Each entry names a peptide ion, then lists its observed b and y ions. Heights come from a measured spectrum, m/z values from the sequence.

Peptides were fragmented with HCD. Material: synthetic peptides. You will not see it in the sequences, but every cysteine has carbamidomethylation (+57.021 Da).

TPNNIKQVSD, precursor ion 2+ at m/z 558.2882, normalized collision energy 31
<pre>
#1 mz 134.045 intens 15 (y1)
#2 mz 199.108 intens 32 (b2)
#3 mz 221.077 intens 100 (y2)
#4 mz 320.145 intens 12 (y3)
#5 mz 398.719 intens 11 (b7++)
#6 mz 427.194 intens 21 (b4)
#7 mz 448.253 intens 18 (b8++)
#8 mz 491.769 intens 17 (b9++)
#9 mz 507.764 intens 84 (y9++)
#10 mz 540.278 intens 50 (b5)
#11 mz 576.299 intens 38 (y5)
#12 mz 668.373 intens 18 (b6)
#13 mz 689.383 intens 15 (y6)
#14 mz 796.431 intens 23 (b7)
#15 mz 803.426 intens 17 (y7)
#16 mz 895.500 intens 32 (b8)
#17 mz 917.469 intens 28 (y8)
</pre>

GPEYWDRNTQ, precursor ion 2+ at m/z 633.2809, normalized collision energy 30
<pre>
#1 mz 147.076 intens 100 (y1)
#2 mz 155.081 intens 36 (b2)
#3 mz 248.124 intens 7 (y2)
#4 mz 284.124 intens 46 (b3)
#5 mz 447.187 intens 7 (b4)
#6 mz 518.268 intens 12 (y4)
#7 mz 604.770 intens 8 (y9++)
#8 mz 819.374 intens 69 (y6)
#9 mz 904.395 intens 4 (b7)
#10 mz 982.438 intens 42 (y7)
#11 mz 1018.438 intens 4 (b8)
#12 mz 1111.480 intens 17 (y8)
#13 mz 1119.485 intens 8 (b9)
</pre>

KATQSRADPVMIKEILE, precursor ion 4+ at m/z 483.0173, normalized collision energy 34
<pre>
#1 mz 148.060 intens 95 (y1)
#2 mz 200.139 intens 5 (b2)
#3 mz 261.145 intens 12 (y2)
#4 mz 374.229 intens 2 (y3)
#5 mz 429.725 intens 100 (b8++)
#6 mz 478.251 intens 37 (b9++)
#7 mz 503.271 intens 3 (y4)
#8 mz 519.280 intens 19 (b14+++)
#9 mz 527.786 intens 40 (b10++)
#10 mz 556.975 intens 14 (b15+++)
#11 mz 577.310 intens 1 (y15+++)
#12 mz 593.306 intens 38 (b11++)
#13 mz 594.670 intens 3 (b16+++)
#14 mz 631.366 intens 10 (y5)
#15 mz 649.848 intens 23 (b12++)
#16 mz 707.392 intens 1 (y12++)
#17 mz 713.895 intens 5 (b13++)
#18 mz 744.450 intens 8 (y6)
#19 mz 778.417 intens 10 (b14++)
#20 mz 834.959 intens 1 (b15++)
#21 mz 858.443 intens 7 (b8)
#22 mz 875.491 intens 5 (y7)
#23 mz 1054.564 intens 2 (b10)
#24 mz 1185.604 intens 4 (b11)
#25 mz 1186.639 intens 2 (y10)
#26 mz 1298.688 intens 1 (b12)
</pre>

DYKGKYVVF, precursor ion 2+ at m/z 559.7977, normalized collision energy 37
<pre>
#1 mz 166.086 intens 100 (y1)
#2 mz 265.155 intens 44 (y2)
#3 mz 279.098 intens 10 (b2)
#4 mz 378.190 intens 8 (b6++)
#5 mz 407.193 intens 7 (b3)
#6 mz 420.753 intens 4 (y7++)
#7 mz 427.724 intens 13 (b7++)
#8 mz 464.214 intens 18 (b4)
#9 mz 527.286 intens 1 (y4)
#10 mz 592.309 intens 24 (b5)
#11 mz 655.381 intens 2 (y5)
#12 mz 712.403 intens 12 (y6)
#13 mz 755.372 intens 27 (b6)
#14 mz 840.498 intens 12 (y7)
#15 mz 854.441 intens 32 (b7)
#16 mz 953.509 intens 5 (b8)
</pre>

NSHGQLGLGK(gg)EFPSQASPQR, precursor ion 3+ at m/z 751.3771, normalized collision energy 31
<pre>
#1 mz 175.119 intens 3 (y1)
#2 mz 339.141 intens 4 (b3)
#3 mz 396.163 intens 3 (b4)
#4 mz 400.230 intens 9 (y3)
#5 mz 435.725 intens 18 (y8++)
#6 mz 487.262 intens 10 (y4)
#7 mz 509.259 intens 7 (y9++)
#8 mz 524.221 intens 10 (b5)
#9 mz 553.789 intens 2 (b10++)
#10 mz 558.299 intens 13 (y5)
#11 mz 618.310 intens 4 (b11++)
#12 mz 637.305 intens 12 (b6)
#13 mz 686.358 intens 10 (y6)
#14 mz 691.844 intens 3 (b12++)
#15 mz 694.327 intens 10 (b7)
#16 mz 694.849 intens 1 (y11++)
#17 mz 723.360 intens 1 (y12++)
#18 mz 773.390 intens 17 (y7)
#19 mz 807.411 intens 15 (b8)
#20 mz 808.413 intens 5 (y14++)
#21 mz 864.432 intens 10 (b9)
#22 mz 870.443 intens 100 (y8)
#23 mz 957.495 intens 2 (y17++)
#24 mz 1017.511 intens 22 (y9)
#25 mz 1106.570 intens 2 (b10)
#26 mz 1146.554 intens 16 (y10)
#27 mz 1235.613 intens 5 (b11)
#28 mz 1382.681 intens 5 (b12)
#29 mz 1445.713 intens 2 (y12)
</pre>

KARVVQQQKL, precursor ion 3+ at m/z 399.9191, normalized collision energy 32
<pre>
#1 mz 132.102 intens 86 (y1)
#2 mz 200.139 intens 14 (b2)
#3 mz 260.197 intens 100 (y2)
#4 mz 277.692 intens 43 (b5++)
#5 mz 341.722 intens 79 (b6++)
#6 mz 356.240 intens 21 (b3)
#7 mz 405.751 intens 64 (b7++)
#8 mz 455.309 intens 29 (b4)
#9 mz 469.780 intens 21 (b8++)
#10 mz 535.327 intens 100 (y9++)
#11 mz 644.373 intens 14 (y5)
#12 mz 938.553 intens 21 (b8)
</pre>

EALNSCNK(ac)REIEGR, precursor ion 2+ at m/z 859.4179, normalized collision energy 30
<pre>
#1 mz 175.119 intens 20 (y1)
#2 mz 201.087 intens 20 (b2)
#3 mz 232.140 intens 100 (y2)
#4 mz 314.171 intens 4 (b3)
#5 mz 361.183 intens 16 (y3)
#6 mz 474.267 intens 23 (y4)
#7 mz 602.299 intens 6 (y9++)
#8 mz 603.310 intens 19 (y5)
#9 mz 645.815 intens 6 (y10++)
#10 mz 702.836 intens 6 (y11++)
#11 mz 759.378 intens 5 (y12++)
#12 mz 794.897 intens 68 (y13++)
#13 mz 1244.569 intens 15 (b10)
#14 mz 1357.653 intens 5 (b11)
#15 mz 1486.695 intens 56 (b12)
#16 mz 1543.717 intens 6 (b13)
</pre>

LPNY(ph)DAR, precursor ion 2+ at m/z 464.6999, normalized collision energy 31
<pre>
#1 mz 175.119 intens 3 (y1)
#2 mz 211.144 intens 2 (b2)
#3 mz 246.156 intens 30 (y2)
#4 mz 361.183 intens 2 (y3)
#5 mz 408.158 intens 100 (y6++)
#6 mz 604.213 intens 7 (y4)
#7 mz 683.244 intens 2 (b5)
#8 mz 718.256 intens 30 (y5)
#9 mz 815.308 intens 19 (y6)
</pre>